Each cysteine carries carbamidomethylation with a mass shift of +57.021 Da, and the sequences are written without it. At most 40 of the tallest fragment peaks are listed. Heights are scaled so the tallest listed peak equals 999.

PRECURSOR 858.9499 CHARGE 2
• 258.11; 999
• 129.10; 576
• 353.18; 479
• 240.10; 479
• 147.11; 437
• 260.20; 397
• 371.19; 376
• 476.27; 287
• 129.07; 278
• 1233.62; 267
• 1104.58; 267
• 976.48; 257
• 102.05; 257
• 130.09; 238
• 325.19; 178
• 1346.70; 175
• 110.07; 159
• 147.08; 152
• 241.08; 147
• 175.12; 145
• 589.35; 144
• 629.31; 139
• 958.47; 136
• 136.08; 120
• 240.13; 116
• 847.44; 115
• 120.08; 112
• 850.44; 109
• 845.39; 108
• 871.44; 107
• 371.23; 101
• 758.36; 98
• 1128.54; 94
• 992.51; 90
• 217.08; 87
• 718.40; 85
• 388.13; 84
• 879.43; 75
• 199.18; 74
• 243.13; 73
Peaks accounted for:
- a1, 102.05
- y1-H2O, 129.10
- y1-NH3, 130.09
- y1, 147.11
- internal SE, 217.08
- b2-H2O, 240.10
- b2-NH3, 241.08
- internal LE, 243.13
- b2, 258.11
- y2, 260.20
- b3-H2O, 353.18
- b3, 371.19
- y3-H2O, 371.23
- internal EEE, 388.13
- y4, 476.27
- y5, 589.35
- y6, 718.40
- y7, 847.44
- precursor-NH3 2+, 850.44
- y8-H2O, 958.47
- y8, 976.48
- y9, 1104.58
- b9, 1128.54
- y10, 1233.62
- y11, 1346.70
Interpretation: EQLLEKEEEISELK [99%]
Theoretical neutral mass: 1715.8829 Da; Precursor error: +1.4 ppm; Source protein: Liprin-alpha-2 (PPFIA2, O75334)

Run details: Species of origin: Homo sapiens. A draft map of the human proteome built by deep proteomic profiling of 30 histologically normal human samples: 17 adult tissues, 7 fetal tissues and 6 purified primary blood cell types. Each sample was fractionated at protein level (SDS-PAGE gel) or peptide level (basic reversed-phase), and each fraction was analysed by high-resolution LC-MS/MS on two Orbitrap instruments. Sample details: clinical group: histologically normal; time: fetal; material: brain; extract: SDS-PAGE gel protein fractionation; method: gel fractionation, LTQ Orbitrap Velos; fraction: 07. The proteins had been digested by trypsin. MS2 fragmentation method: HCD.